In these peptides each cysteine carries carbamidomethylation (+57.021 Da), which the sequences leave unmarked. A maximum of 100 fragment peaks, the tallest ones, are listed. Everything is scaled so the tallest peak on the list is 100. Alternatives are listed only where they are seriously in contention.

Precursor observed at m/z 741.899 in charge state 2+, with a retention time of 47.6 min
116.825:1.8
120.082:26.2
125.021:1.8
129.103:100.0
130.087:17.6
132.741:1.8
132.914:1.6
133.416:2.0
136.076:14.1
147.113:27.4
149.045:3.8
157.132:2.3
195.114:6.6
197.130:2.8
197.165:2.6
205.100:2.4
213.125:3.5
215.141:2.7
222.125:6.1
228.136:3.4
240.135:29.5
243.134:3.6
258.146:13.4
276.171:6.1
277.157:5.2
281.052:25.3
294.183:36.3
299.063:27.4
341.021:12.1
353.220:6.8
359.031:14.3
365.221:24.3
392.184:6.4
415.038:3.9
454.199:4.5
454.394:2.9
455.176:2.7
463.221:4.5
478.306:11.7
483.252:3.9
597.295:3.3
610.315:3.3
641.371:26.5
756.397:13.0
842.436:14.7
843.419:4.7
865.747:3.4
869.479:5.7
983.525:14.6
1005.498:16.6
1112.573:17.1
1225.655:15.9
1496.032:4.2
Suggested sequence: KELENLDYLAFK (confidence 0.99)
Modifications: none
Formula: C69H107N15O21
Monoisotopic mass: 1481.7766 Da
Backbone bonds with an ion: 10 of 11
Protein: Catenin alpha-3 (CTNNA3, Q9UI47)
Position in protein: 179-190
Taxon: Homo sapiens
Observed mass: 1481.783 Da
Residues the ladder does not order: K1-E2
Interpreted peaks: 147.11 y1; 294.18 y2; 365.22 y3; 478.31 y4; 641.37 y5; 756.40 y6; 869.48 y7; 983.53 y8; 1112.57 y9; 1225.66 y10; 258.15 b2; 842.44 b7; 1005.50 b8; 129.10 y1-H2O; 130.09 y1-NH3; 276.17 y2-H2O; 277.16 y2-NH3; 240.14 b2-H2O; 353.22 b3-H2O; 483.25 b4-NH3; 597.30 b5-NH3; 215.14 internal-EL-CO; 228.14 internal-NL; 243.13 internal-EL; 392.18 internal-LDY; 463.22 internal-DYLA; 120.08 imm F; 136.08 imm Y

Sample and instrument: The sample material stems from Homo sapiens. Peptide fragmentation: HCD.